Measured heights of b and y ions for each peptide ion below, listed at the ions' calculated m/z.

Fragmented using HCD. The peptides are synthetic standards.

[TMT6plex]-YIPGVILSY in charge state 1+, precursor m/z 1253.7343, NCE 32
(269.1132, 1) <y2>
(393.2336, 64) <b1>
(506.3176, 100) <b2>
(603.3704, 2) <b3>
(660.3918, 16) <b4>
(748.4240, 20) <y7>
(759.4603, 40) <b5>
(861.5081, 4) <y8>
(872.5443, 28) <b6>
(985.6284, 15) <b7>
(1072.6604, 7) <b8>

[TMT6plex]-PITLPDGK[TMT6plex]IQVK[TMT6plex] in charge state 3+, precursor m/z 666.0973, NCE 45
(327.2230, 10) <b1>
(376.2757, 93) <y1>
(440.3070, 63) <b2>
(475.3441, 36) <y2>
(541.3547, 100) <b3>
(565.8867, 35) <y6 2+>
(603.4027, 41) <y3>
(640.9026, 8) <b8 2+>
(654.4388, 42) <b4>
(671.9266, 15) <y8 2+>
(716.4868, 27) <y4>
(761.4739, 4) <b10 2+>
(778.9924, 5) <y10 2+>
(866.5185, 18) <b6>
(1130.7661, 12) <y6>
(1342.8458, 17) <y8>

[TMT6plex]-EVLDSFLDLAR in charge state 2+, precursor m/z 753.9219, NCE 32
(175.1190, 45) <y1>
(246.1561, 5) <y2>
(359.2401, 93) <y3>
(458.2812, 30) <b2>
(474.2671, 6) <y4>
(571.3653, 20) <b3>
(587.3511, 3) <y5>
(686.3922, 84) <b4>
(734.4196, 4) <y6>
(773.4243, 19) <b5>
(821.4516, 77) <y7>
(920.4927, 21) <b6>
(936.4785, 16) <y8>
(1033.5768, 10) <b7>
(1049.5626, 22) <y9>
(1148.6310, 100) <y10>
(1261.6877, 8) <b9>
(1332.7249, 12) <b10>

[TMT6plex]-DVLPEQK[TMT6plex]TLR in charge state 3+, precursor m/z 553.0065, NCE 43
(175.1190, 100) <y1>
(288.2030, 11) <y2>
(345.1971, 95) <b1>
(373.7579, 2) <y4 2+>
(389.2507, 7) <y3>
(437.7872, 19) <y5 2+>
(444.2656, 84) <b2>
(502.3085, 2) <y6 2+>
(550.8349, 33) <y7 2+>
(557.3496, 72) <b3>
(607.3770, 10) <y8 2+>
(634.8843, 12) <b7 2+>
(654.4024, 2) <b4>
(656.9111, 12) <y9 2+>
(685.4082, 7) <b8 2+>
(741.9503, 8) <b9 2+>
(746.5086, 1) <y4>
(783.4450, 9) <b5>
(874.5671, 3) <y5>
(911.5035, 3) <b6>
(1003.6097, 2) <y6>
(1100.6625, 11) <y7>

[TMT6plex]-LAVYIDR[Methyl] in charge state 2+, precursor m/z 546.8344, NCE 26
(189.1346, 100) <y1>
(343.2543, 22) <b1>
(414.2914, 12) <b2>
(513.3598, 17) <b3>
(580.3090, 5) <y4>
(676.4232, 13) <b4>
(679.3774, 6) <y5>
(750.4145, 19) <y6>
(789.5072, 9) <b5>
(904.5341, 60) <b6>

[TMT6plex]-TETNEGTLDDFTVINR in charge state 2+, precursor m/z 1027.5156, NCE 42
(175.1190, 100) <y1>
(289.1619, 22) <y2>
(331.2179, 55) <b1>
(402.2459, 24) <y3>
(460.2605, 66) <b2>
(501.3144, 16) <y4>
(561.3082, 29) <b3>
(602.3621, 10) <y5>
(675.3511, 44) <b4>
(749.4304, 100) <y6>
(804.3937, 30) <b5>
(861.4152, 25) <b6>
(862.4103, 8) <y15 2+>
(864.4574, 53) <y7>
(962.4628, 29) <b7>
(979.4843, 6) <y8>
(1075.5469, 6) <b8>
(1092.5684, 5) <y9>
(1190.5739, 13) <b9>
(1250.6376, 9) <y11>
(1305.6008, 19) <b10>

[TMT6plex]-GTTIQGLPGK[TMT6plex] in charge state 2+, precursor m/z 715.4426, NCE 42
(287.1917, 10) <b1>
(376.2757, 20) <y1>
(388.2393, 17) <b2>
(433.2972, 7) <y2>
(489.2870, 41) <b3>
(530.3500, 100) <y3>
(602.3711, 20) <b4>
(643.4340, 6) <y4>
(700.4555, 13) <y5>
(730.4297, 25) <b5>
(787.4511, 39) <b6>
(828.5141, 6) <y6>
(900.5352, 14) <b7>
(1054.6094, 1) <b9>

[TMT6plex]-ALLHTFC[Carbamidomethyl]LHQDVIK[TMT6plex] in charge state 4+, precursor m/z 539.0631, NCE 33
(245.1835, 3) <y2 2+>
(301.2073, 5) <b1>
(332.7208, 43) <b4 2+>
(376.2757, 85) <y1>
(383.2447, 28) <b5 2+>
(414.2914, 33) <b2>
(416.2605, 4) <y5 2+>
(441.5795, 14) <b9 3+>
(456.7789, 6) <b6 2+>
(484.2657, 16) <b10 3+>
(484.7899, 19) <y6 2+>
(489.3598, 100) <y2>
(522.6080, 93) <b11 3+>
(527.3754, 97) <b3>
(536.7942, 28) <b7 2+>
(541.3320, 5) <y7 2+>
(542.9590, 6) <y11 3+>
(555.6309, 12) <b12 3+>
(588.4282, 38) <y3>
(593.3362, 13) <b8 2+>
(621.3473, 10) <y8 2+>
(661.8657, 13) <b9 2+>
(664.4344, 6) <b4>
(694.8815, 19) <y9 2+>
(703.4551, 41) <y4>
(725.8950, 1) <b10 2+>
(745.4053, 29) <y10 2+>
(765.4821, 2) <b5>
(783.4084, 7) <b11 2+>
(813.9348, 3) <y11 2+>
(831.5137, 14) <y5>
(832.9426, 3) <b12 2+>
(968.5726, 4) <y6>
(1072.5811, 1) <b7>
(1185.6652, 3) <b8>

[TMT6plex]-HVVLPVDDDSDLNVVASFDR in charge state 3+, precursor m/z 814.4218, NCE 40
(175.1190, 49) <y1>
(233.6524, 4) <b2 2+>
(283.1866, 6) <b3 2+>
(290.1459, 5) <y2>
(339.7286, 10) <b4 2+>
(367.2291, 52) <b1>
(388.2550, 5) <b5 2+>
(437.2143, 4) <y3>
(466.2975, 81) <b2>
(524.2463, 12) <y4>
(565.3660, 100) <b3>
(595.2834, 25) <y5>
(610.3297, 2) <b9 2+>
(678.4500, 87) <b4>
(694.3519, 37) <y6>
(711.3591, 4) <b11 2+>
(793.4203, 15) <y7>
(874.5712, 6) <b6>
(907.4632, 20) <y8>
(989.5981, 3) <b7>
(1020.5472, 11) <y9>
(1104.6251, 2) <b8>
(1135.5742, 7) <y10>
(1219.6520, 2) <b9>
(1222.6062, 7) <y11>
(1337.6332, 3) <y12>
(1421.7109, 2) <b11>
(1452.6602, 2) <y13>
(1567.6870, 3) <y14>

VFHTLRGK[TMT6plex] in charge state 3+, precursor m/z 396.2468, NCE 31
(247.1441, 2) <b2>
(351.7448, 9) <y4 2+>
(376.2757, 15) <y1>
(384.2030, 2) <b3>
(402.2687, 57) <y5 2+>
(433.2972, 10) <y2>
(470.7981, 100) <y6 2+>
(544.3323, 59) <y7 2+>

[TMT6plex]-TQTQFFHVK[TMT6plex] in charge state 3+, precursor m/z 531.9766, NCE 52
(306.7052, 5) <y3 2+>
(331.2179, 53) <b1>
(376.2757, 100) <y1>
(459.2765, 82) <b2>
(475.3441, 63) <y2>
(560.3242, 48) <b3>
(612.4031, 12) <y3>
(688.3827, 44) <b4>
(835.4511, 7) <b5>
(982.5195, 2) <b6>